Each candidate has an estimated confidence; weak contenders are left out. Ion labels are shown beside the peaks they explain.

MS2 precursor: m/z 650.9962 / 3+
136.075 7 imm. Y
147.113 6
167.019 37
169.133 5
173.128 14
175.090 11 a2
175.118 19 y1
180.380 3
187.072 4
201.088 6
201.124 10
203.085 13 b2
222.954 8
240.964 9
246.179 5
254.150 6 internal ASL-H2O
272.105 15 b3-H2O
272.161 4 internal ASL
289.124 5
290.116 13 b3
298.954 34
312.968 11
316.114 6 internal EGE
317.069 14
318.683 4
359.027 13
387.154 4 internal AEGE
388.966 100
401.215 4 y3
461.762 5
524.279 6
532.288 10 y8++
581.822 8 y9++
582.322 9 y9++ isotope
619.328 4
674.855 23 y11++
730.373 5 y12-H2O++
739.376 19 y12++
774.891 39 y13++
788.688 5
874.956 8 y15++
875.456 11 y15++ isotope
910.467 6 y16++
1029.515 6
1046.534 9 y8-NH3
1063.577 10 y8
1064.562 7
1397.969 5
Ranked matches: {"MASLAEGEVPVFYRPER": 0.99}
PTMs: none; Chemical formula: C87H135N23O26S; Calculated mass: 1949.9669 Da; Precursor error: -0.1 ppm; Bonds covered: 10 of 16; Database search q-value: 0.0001; Order not fixed by the main ion series: G7-E8, P10-R14, P15-E16

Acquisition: The sample was digested using trypsin. The mass spectrometer used was Q Exactive, with HCD as the fragmentation method.